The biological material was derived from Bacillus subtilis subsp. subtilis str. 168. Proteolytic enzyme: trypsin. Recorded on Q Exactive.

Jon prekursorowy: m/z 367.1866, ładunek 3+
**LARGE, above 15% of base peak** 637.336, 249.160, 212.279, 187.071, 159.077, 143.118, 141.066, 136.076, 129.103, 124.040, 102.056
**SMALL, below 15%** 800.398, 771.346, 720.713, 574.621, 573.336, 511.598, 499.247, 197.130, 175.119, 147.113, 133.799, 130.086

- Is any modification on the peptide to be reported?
  Yes, as follows: oxidation on M7.

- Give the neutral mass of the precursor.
  1098.538 Da, obtained as 3 × (m/z − 1.00728).

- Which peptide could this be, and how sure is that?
  GELYTNM[Oxidation]KK
Estimated confidence: almost certain

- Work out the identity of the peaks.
  102.056 [imm E], 129.103 [y1-H2O], 130.086 [y1-NH3], 136.076 [imm Y], 147.113 [y1], 159.077 [a2], 187.071 [b2], 573.336 [y5-CH4SO], 637.336 [y5], 800.398 [y6]

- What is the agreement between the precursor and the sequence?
  Calculated m/z: 367.1866; error: 0.0 ppm.

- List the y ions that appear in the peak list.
  y1, y5 and y6.